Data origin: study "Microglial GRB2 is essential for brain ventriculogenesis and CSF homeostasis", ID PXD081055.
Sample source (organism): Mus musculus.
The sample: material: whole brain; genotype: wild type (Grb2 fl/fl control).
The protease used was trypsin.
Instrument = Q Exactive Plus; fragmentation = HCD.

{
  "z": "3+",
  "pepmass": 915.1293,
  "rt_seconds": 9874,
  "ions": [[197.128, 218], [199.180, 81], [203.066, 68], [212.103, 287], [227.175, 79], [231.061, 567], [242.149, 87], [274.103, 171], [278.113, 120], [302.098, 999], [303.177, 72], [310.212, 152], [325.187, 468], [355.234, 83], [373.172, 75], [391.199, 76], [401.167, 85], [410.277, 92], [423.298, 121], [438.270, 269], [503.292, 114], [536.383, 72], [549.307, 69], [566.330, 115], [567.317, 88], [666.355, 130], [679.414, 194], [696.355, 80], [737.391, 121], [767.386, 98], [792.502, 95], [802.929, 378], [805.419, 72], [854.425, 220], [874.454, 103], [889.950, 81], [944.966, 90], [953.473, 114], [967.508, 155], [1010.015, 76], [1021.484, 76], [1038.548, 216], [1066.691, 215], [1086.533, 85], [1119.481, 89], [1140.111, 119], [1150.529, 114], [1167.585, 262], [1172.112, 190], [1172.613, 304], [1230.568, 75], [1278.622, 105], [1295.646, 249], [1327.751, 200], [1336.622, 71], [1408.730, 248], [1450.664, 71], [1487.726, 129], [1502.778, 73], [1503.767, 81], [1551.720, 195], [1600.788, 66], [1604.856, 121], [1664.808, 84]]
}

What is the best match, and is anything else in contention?
DDAVPNLIQLITNSVEM[+15.9949]HAYTVQR
Assignment confidence: high, 99%

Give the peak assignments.
m/z 203.066: a2
m/z 231.061: b2
m/z 274.103: a3
m/z 302.098: b3
m/z 303.177: y2
m/z 325.187: internal-PNL
m/z 355.234: internal-LIQ
m/z 373.172: a4
m/z 401.167: b4
m/z 438.270: internal-PNLI
m/z 503.292: y4
m/z 566.330: internal-PNLIQ
m/z 666.355: y5
m/z 679.414: internal-PNLIQL
m/z 737.391: y6
m/z 874.454: y7
m/z 944.966: y16-NH3²⁺
m/z 953.473: y16²⁺
m/z 1010.015: y17²⁺
m/z 1021.484: y8
m/z 1086.533: y9-CH4SO
m/z 1140.111: y20-CH4SO²⁺
m/z 1150.529: y9
m/z 1172.112: y20²⁺
m/z 1172.613: y20²⁺ M+1
m/z 1336.622: y11
m/z 1450.664: y12
m/z 1487.726: y13-CH4SO
m/z 1551.720: y13
m/z 1664.808: y14
Apparently also in the isolation window: LLPVLQEALSAYLDSAK (2+), giving b2 227.175, b4 423.298, b5 536.383, y6 696.355, y8 854.425, y9 967.508, y10 1038.548, y11 1167.585, y12 1295.646, y13 1408.730, y15 1604.856